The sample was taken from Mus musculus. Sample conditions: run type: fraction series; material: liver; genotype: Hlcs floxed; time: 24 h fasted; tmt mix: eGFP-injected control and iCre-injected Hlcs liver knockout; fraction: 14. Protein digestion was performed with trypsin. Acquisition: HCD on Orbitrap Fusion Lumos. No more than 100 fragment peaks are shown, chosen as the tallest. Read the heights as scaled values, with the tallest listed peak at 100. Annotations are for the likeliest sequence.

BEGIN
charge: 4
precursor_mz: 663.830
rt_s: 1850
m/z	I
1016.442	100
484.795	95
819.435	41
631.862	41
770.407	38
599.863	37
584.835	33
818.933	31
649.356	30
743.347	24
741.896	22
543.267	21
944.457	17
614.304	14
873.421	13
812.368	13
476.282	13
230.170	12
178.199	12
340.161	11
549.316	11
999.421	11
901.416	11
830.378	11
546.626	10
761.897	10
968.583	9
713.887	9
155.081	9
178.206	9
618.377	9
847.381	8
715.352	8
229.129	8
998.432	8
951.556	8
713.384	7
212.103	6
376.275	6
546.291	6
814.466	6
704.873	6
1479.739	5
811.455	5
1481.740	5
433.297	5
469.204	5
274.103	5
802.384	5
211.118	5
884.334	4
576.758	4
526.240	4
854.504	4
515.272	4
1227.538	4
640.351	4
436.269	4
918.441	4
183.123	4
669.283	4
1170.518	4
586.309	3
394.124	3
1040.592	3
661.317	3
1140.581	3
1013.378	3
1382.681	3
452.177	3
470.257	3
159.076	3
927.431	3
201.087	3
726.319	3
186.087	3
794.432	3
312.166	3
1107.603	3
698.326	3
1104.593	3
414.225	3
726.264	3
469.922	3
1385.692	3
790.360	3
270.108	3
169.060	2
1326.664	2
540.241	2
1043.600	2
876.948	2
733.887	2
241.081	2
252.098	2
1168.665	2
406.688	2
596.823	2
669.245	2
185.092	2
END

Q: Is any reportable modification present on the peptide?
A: Yes, it carries a TMT 6/10/11-plex tag on K23.

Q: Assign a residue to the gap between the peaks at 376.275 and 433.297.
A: They sit 57.022 apart, and that matches glycine (G) (residue mass 57.021).

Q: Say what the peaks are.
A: 155.081 [internal-PG], 159.076 [internal-SA], 186.087 [internal-GQ], 201.087 [internal-EA], 211.118 [b2-NH3], 212.103 [internal-PGG], 230.170 [cleaved tag], 270.108 [internal-DPG], 274.103 [internal-SAD], 340.161 [internal-PGGQ], 376.275 [y1], 406.688 [b7-H2O++], 414.225 [b3], 433.297 [y2], 436.269 [y6++], 469.204 [internal-PGGQE], 476.282 [y7-NH3++], 484.795 [y7++], 515.272 [a4], 526.240 [b4-NH3], 540.241 [internal-PGGQEA], 543.267 [b4], 546.291 [y14+++], 546.626 [y14+++ iso1], 549.316 [y8++], 576.758 [b11-H2O++], 584.835 [y9++], 586.309 [a5], 614.304 [b5], 618.377 [y4], 640.351 [y10-H2O++], 649.356 [y10++], 704.873 [y11-NH3++], 713.384 [y11++], 713.887 [y11++ iso1], 715.352 [a6], 726.319 [b6-NH3], 741.896 [y12++], 743.347 [b6], 761.897 [y13-NH3++], 770.407 [y13++], 802.384 [a7], 812.368 [b7-H2O], 818.933 [y14++], 819.435 [y14++ iso1], 830.378 [b7], 854.504 [y6-NH3], 873.421 [a8], 901.416 [b8], 951.556 [y7-NH3], 968.583 [y7], 998.432 [b9-H2O], 999.421 [b9-NH3], 1016.442 [b9], 1168.665 [y9], 1170.518 [b11], 1227.538 [b12]

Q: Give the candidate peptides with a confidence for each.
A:
- RAWEAESADPGGQEAEPPRGQGK(tmt)	very strong, 99%